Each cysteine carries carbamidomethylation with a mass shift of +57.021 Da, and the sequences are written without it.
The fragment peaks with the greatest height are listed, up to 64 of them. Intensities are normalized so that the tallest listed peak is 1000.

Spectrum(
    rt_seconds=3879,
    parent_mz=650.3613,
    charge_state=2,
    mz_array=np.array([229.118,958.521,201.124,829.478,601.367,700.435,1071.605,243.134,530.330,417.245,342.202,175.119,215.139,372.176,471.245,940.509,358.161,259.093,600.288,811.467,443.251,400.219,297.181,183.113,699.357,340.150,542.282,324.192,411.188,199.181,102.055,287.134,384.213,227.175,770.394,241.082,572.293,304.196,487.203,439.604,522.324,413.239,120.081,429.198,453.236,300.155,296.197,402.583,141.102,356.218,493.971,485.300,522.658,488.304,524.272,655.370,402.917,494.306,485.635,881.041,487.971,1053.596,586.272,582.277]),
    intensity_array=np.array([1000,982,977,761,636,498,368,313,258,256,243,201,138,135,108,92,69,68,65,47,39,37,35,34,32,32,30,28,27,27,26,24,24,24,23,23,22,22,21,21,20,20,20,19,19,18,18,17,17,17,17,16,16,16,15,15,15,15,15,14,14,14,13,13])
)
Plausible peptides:
1. DLLEEVAILER [almost certain, 99%]
Elemental formula: C57H98N14O20
Precursor error: -0.1 ppm
Backbone bonds with an ion: 8 of 10
Stretches of unproven order: D1-L2, L9-E10
What each peak is: 102.06 E immonium | 175.12 y1 | 199.18 int LL-CO | 201.12 a2 | 215.14 int LE-CO | 227.18 int LL | 229.12 b2 | 241.08 int EE-H2O | 243.13 int LE | 259.09 int EE | 287.13 y2-NH3 | 300.16 int EVA | 324.19 b3-H2O | 340.15 int EEV-H2O | 342.20 b3 | 356.22 int LLE | 358.16 int EEV | 372.18 int LEE | 400.22 y3-NH3 | 413.24 int EVAI | 417.25 y3 | 429.20 int EEVA | 443.25 a4 | 453.24 b4-H2O | 471.25 b4 | 530.33 y4 | 572.29 a5 | 582.28 b5-H2O | 600.29 b5 | 601.37 y5 | 699.36 b6 | 700.44 y6 | 770.39 b7 | 811.47 y7-H2O | 829.48 y7 | 940.51 y8-H2O | 958.52 y8 | 1053.60 y9-H2O | 1071.61 y9

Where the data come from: Biological source: Synechocystis sp. PCC 6803 substr. GT-I. Recorded for this sample: strain: PCC 6803 substrain GT-I; material: cells; medium: BG-11; setting: turbidostat photobioreactor, artificial day-night light regime, 7% CO2. The proteins were cleaved with trypsin. Acquisition details: instrument Q Exactive HF, fragmentation HCD.